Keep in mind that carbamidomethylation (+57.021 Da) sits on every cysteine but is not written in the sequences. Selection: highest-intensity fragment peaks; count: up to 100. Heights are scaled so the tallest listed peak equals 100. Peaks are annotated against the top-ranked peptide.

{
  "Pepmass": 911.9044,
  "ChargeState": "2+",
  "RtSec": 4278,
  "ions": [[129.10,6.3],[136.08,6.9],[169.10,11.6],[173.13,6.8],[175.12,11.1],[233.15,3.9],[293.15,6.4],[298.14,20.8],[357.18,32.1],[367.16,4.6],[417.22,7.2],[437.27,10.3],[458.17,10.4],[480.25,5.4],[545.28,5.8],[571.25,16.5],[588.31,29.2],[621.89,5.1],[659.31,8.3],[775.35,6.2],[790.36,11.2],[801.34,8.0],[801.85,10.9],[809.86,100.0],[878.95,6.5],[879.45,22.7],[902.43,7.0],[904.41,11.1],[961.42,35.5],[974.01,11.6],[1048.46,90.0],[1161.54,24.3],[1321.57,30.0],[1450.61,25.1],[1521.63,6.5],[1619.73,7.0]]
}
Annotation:
169.10 → internal-PA
175.12 → y(1)
298.14 → internal-PAE
417.22 → y(3)
545.28 → y(4)
571.25 → internal-PAECI
775.35 → b(7)
790.36 → y(6)
801.34 → y(14)-NH3²⁺
801.85 → y(14)-NH3²⁺ iso1
809.86 → y(14)²⁺
904.41 → y(7)
961.42 → y(8)
1048.46 → y(9)
1161.54 → y(10)
1321.57 → y(11)
1450.61 → y(12)
Call: GFPAECISGNMNQNQR, probability 99%
Modifications: only the fixed ones
Chemical formula: C73H115N25O26S2
Protein match: Probable ATP-dependent RNA helicase DDX20 (DDX20, Q9UHI6)
Location: 333-348
Taxon: Homo sapiens
Measured neutral mass: 1821.794 Da
Stretches of unproven order: G1-F2, P3-A4, M11-N12, N14-Q15

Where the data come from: Sample organism: Homo sapiens. The digestion used trypsin. Peptide fragmentation: HCD.